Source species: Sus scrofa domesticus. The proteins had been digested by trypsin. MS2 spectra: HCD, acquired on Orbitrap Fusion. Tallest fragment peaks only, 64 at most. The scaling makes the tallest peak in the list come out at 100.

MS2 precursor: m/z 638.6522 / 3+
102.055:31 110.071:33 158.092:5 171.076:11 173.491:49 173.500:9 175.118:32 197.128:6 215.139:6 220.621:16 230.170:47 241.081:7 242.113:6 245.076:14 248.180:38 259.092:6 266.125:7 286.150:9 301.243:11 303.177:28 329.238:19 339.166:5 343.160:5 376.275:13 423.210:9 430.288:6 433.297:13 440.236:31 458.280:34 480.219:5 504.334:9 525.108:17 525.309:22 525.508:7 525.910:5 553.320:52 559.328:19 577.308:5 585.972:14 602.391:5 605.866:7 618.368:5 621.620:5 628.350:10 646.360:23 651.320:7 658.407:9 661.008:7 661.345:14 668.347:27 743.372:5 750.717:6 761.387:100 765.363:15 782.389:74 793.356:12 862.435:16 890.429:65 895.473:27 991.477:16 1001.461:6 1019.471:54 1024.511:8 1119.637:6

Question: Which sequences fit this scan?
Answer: (tmt)-VETSDEEINDLHQR
Confidence in the match: 0.99
Other candidates: none

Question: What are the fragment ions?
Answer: 175.12 -> y1 +R, 303.18 -> y2 +Q, 440.24 -> y3 +H, 220.62 -> y3++, 553.32 -> y4 +L, 668.35 -> y5 +D, 782.39 -> y6 +N, 895.47 -> y7 +I, 1024.51 -> y8 +E, 793.36 -> y13++, 329.24 -> b1 +(tmt)-V, 458.28 -> b2 +E, 559.33 -> b3 +T, 646.36 -> b4 +S, 761.39 -> b5 +D, 890.43 -> b6 +E, 1019.47 -> b7 +E, 158.09 -> y1-NH3, 286.15 -> y2-NH3, 423.21 -> y3-NH3, 651.32 -> y5-NH3, 765.36 -> y6-NH3, 628.35 -> b4-H2O, 743.37 -> b5-H2O, 1001.46 -> b7-H2O, 301.24 -> a1, 430.29 -> a2, 618.37 -> a4, 862.44 -> a6, 991.48 -> a7, 241.08 -> EE-H2O internal, 245.08 -> DE internal, 259.09 -> EE internal, 266.13 -> HQ internal, 343.16 -> IND internal, 480.22 -> NDLH internal, 102.06 -> imm. E, 110.07 -> imm. H, 230.17 -> whole tag

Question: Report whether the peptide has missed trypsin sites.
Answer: It has none.

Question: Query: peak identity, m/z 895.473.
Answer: That peak, m/z 895.473, is y7: the last 7 residues (INDLHQR), charge 1+.